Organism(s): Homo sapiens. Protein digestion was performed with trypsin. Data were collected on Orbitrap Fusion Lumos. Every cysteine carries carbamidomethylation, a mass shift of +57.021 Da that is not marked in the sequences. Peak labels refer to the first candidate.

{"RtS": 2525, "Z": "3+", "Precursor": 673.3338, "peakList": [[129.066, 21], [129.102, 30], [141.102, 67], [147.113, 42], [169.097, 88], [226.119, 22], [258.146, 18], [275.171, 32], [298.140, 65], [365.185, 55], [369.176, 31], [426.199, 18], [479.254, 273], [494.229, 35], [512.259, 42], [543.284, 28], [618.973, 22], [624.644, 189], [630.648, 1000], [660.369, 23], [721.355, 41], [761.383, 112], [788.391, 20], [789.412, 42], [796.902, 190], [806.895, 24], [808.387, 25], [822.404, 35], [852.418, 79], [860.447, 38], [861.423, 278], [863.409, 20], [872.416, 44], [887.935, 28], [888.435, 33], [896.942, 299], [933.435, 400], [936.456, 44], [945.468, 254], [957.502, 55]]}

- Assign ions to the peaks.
  147.113: y1+
365.185: y3+
494.229: y4+
721.355: y6+
822.404: y7+
761.383: y13++
796.902: y14++
861.423: y15++
896.942: y16++
945.468: y17++
630.648: y17+++
129.066: b2+
226.119: b3+
426.199: b5+
129.102: y1-H2O+
933.435: y8-H2O+
788.391: y14-NH3++
852.418: y15-H2O++
887.935: y16-H2O++
888.435: y16-NH3++
141.102: internal-AP-CO
169.097: internal-AP
258.146: internal-KE
298.140: internal-PAE
369.176: internal-APAE

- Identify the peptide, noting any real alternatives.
  GAPAEAGKEQKETNIESMK (secure)